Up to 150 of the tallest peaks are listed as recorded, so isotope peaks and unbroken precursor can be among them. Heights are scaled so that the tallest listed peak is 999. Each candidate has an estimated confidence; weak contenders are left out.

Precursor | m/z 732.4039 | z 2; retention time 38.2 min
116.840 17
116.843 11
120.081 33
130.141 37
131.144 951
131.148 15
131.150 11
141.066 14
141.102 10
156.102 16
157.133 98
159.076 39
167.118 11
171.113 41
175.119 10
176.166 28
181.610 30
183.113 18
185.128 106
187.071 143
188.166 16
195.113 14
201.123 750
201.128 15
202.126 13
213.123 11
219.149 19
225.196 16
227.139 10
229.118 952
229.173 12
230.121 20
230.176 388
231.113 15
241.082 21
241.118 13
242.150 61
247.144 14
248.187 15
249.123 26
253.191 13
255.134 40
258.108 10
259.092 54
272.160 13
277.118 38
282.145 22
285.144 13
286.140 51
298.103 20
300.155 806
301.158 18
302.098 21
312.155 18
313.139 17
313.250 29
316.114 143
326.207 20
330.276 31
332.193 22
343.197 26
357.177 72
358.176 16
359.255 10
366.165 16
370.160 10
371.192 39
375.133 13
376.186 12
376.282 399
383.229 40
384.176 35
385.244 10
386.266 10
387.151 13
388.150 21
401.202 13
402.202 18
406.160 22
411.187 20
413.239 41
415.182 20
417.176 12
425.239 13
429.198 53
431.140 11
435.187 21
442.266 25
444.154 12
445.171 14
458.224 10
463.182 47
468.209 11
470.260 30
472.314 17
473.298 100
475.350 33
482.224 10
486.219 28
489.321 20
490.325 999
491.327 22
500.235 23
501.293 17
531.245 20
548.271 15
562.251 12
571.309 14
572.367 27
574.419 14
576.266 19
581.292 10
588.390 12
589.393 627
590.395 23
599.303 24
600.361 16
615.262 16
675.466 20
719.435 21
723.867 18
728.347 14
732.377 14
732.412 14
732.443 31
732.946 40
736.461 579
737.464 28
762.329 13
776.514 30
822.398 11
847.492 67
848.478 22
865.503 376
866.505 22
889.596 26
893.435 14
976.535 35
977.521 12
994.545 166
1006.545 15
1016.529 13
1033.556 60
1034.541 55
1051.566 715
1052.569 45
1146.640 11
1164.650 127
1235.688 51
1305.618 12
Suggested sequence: DIALGEEFVNK(+229.16)
Chance of being right: 0.99
Modified residues: a TMT 6/10/11-plex tag on K11 | Molecular formula: C63[13C]4H107N14[15N]O21 | Calculated monoisotopic mass: 1462.7870 Da | Precursor error: +4.2 ppm | Taxon: Escherichia coli | Neutral mass: 1462.793 Da
Marked peaks: immonium F (120.081) | reporter (130.141) | reporter (131.144) | reporter (131.148) | reporter (131.150) | int IA-CO (157.133) | int GE-CO (159.076) | int LG (171.113) | int IA (185.128) | int GE (187.071) | a2 (201.123) | a2 M+1 (202.126) | int FV-CO (219.149) | b2 (229.118) | b2 M+1 (230.121) | int EE-H2O (241.082) | int ALG (242.150) | int FV (247.144) | int EF-CO (249.123) | int EE (259.092) | a3 (272.160) | int EF (277.118) | b3-H2O (282.145) | int GEE-H2O (298.103) | b3 (300.155) | b3 M+1 (301.158) | int GEE (316.114) | int EFV-H2O (358.176) | y1-NH3 (359.255) | int ALGE (371.192) | int EFV (376.186) | y1 (376.282) | a4 (385.244) | int EEF-H2O (388.150) | int EEF (406.160) | b4 (413.239) | int LGEE (429.198) | a5 (442.266) | int GEEF (463.182) | b5 (470.260) | y2-NH3 (473.298) | y2 (490.325) | y2 M+1 (491.327) | a6 (571.309) | y3-NH3 (572.367) | b6-H2O (581.292) | y3 (589.393) | y3 M+1 (590.395) | b6 (599.303) | y4-NH3 (719.435) | b7 (728.347) | y4 (736.461) | y4 M+1 (737.464) | y5-H2O (847.492) | y5-NH3 (848.478) | y5 (865.503) | y5 M+1 (866.505) | y6-H2O (976.535) | y6-NH3 (977.521) | y6 (994.545) | y7-H2O (1033.556) | y7-NH3 (1034.541) | y7 (1051.566) | y7 M+1 (1052.569) | y8-H2O (1146.640) | y8 (1164.650) | y9 (1235.688)

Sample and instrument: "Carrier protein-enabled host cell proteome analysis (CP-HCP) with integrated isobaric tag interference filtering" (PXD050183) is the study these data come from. Organism of origin: Escherichia coli. Sample details: strain: DH5-alpha; material: cell lysate digest; medium: LB broth. Proteolytic enzyme: trypsin. The peptide ions were fragmented by HCD; the mass spectrometer was Orbitrap Fusion.